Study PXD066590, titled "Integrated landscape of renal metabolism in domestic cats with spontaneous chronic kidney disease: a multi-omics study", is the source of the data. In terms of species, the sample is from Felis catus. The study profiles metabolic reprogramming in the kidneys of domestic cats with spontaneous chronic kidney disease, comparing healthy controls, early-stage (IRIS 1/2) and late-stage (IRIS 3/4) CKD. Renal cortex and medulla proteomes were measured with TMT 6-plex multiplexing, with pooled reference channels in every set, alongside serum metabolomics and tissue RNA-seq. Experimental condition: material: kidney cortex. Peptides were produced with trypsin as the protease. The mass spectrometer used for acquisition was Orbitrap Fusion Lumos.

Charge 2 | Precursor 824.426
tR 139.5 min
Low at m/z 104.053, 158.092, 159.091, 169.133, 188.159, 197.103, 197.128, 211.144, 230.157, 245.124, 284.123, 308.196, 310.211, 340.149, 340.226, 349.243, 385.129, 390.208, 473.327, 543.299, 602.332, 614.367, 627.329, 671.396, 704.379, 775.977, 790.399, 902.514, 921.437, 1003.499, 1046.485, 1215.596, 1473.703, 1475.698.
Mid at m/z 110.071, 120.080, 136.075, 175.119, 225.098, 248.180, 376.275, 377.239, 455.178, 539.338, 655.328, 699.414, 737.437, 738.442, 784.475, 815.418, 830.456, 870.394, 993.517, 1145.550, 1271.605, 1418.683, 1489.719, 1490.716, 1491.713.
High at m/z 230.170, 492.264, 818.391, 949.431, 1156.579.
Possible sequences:
1. [+229.1629]-FDYYMPVIAGSR	0.99
Elemental formula: C74[13C]4H115N16[15N]O20S; Calculated monoisotopic mass: 1646.8330 Da; Explained intensity: 62%; Bonds covered: 9 of 11; From protein: adenosine deaminase (ADA, A0ABI7YGA6); Protein's organism: Felis catus
Marked peaks: y1 at 175.119; y4 at 390.208; y7 at 699.414; y8 at 830.456; y9 at 993.517; y10 at 1156.579; y11 at 1271.605; b1 at 377.239; b2 at 492.264; b3 at 655.328; b4 at 818.391; b5 at 949.431; b6 at 1046.485; b7 at 1145.550; y1-NH3 at 158.092; y2-NH3 at 245.124; a1 at 349.243; a3 at 627.329; a4 at 790.399; a5 at 921.437; prec-H2O^2 at 815.418; PV-CO internal at 169.133; PV internal at 197.128; PVI internal at 310.211; immonium M at 104.053; immonium F at 120.080; immonium Y at 136.075; tag ion at 230.170